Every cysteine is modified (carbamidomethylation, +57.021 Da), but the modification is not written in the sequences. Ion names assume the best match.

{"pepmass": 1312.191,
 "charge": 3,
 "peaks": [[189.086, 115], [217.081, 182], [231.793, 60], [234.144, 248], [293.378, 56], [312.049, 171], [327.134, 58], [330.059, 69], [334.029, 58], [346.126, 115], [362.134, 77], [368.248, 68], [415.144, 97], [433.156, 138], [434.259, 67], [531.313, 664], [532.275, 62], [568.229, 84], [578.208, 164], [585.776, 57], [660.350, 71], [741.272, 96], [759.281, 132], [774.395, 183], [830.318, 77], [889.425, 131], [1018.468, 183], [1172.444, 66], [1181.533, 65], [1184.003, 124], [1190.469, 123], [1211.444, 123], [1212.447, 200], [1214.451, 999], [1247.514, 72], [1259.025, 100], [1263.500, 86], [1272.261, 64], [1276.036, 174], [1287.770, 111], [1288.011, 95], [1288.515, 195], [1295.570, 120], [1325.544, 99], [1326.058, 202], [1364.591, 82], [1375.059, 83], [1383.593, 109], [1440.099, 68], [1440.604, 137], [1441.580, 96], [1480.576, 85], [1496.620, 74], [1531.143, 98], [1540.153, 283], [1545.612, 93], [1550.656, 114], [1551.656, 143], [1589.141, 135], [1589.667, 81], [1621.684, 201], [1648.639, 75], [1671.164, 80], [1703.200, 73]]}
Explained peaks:
189.086 a2
217.081 b2
234.144 y2
327.134 internal YY
346.126 b3
415.144 b4-H2O
433.156 b4
434.259 y4
531.313 y5
578.208 b5-H2O
660.350 y6
741.272 b6-H2O
759.281 b6
774.395 y7
830.318 b7
889.425 y8
1018.468 y9
1181.533 y10
1247.514 y23-H3PO4^2
1276.036 y24-H3PO4^2
1288.011 y23-NH3^2
1288.515 y23-NH3^2 M+1
1295.570 y12
1364.591 y13-H3PO4
1440.099 y27-H3PO4^2
1440.604 y27-H3PO4^2 M+1
1480.576 y27-NH3^2
1550.656 y15-H3PO4
1551.656 y15-H3PO4 M+1
1648.639 y15
Candidate: SEESYYAQNDVGQKGEEEQDGES[+79.9663]GGYEDNEPSISK, probability 99%
PTMs: phosphorylation on S23
Share of listed intensity explained: 48%

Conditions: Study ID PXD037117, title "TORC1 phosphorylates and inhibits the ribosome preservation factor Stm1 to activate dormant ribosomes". Species in the dataset: Saccharomyces cerevisiae and Homo sapiens. Experimental condition: extract: phosphopeptides (Fe(III)-IMAC enrichment). The measurements were made on Orbitrap Fusion Lumos.